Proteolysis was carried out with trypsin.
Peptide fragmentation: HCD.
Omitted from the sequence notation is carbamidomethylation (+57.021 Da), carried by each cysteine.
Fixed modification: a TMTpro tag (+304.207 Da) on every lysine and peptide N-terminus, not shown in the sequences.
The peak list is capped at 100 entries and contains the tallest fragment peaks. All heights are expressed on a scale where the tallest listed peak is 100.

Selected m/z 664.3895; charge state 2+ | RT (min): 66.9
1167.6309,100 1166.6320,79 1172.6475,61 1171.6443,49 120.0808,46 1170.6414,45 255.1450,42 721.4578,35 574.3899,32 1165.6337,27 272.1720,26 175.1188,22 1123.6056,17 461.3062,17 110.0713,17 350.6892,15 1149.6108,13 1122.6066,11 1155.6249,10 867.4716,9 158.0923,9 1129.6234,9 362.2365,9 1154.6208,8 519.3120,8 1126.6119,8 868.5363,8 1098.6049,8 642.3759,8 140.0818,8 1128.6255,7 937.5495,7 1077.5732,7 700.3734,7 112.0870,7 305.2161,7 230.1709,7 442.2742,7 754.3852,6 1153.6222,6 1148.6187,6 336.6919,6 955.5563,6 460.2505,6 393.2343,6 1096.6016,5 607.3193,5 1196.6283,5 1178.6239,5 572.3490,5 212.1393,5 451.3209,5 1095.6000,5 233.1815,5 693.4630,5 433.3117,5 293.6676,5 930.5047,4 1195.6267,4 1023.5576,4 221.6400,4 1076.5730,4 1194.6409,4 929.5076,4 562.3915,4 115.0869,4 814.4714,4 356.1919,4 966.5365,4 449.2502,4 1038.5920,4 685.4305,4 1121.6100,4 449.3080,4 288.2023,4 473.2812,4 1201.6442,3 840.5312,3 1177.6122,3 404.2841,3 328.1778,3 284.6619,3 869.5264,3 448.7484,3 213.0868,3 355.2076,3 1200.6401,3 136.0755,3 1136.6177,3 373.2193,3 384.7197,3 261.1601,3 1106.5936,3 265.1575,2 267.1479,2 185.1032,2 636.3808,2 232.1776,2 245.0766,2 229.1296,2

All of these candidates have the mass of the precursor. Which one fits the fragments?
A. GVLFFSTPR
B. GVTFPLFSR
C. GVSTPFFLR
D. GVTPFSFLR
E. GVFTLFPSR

(A)
How many b and y ions match? 13 for A, 5 for B, 6 for C, 6 for D and 5 for E.

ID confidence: 99%
Peak identities: 112.0870 [Imm-R-17], 120.0808 [Imm-F], 158.0923 [y1-17], 175.1188 [y1], 255.1450 [y2-17], 272.1720 [y2], 305.2161 [tag ion], 355.2076 [y3-18], 356.1919 [y3-17], 362.2365 [b1], 373.2193 [y3], 433.3117 [a2], 460.2505 [y4], 461.3062 [b2], 574.3899 [b3], 607.3193 [y5], 693.4630 [a4], 721.4578 [b4], 754.3852 [y6], 867.4716 [y7], 937.5495 [b6-18], 955.5563 [b6], 966.5365 [y8], 1038.5920 [b7-18]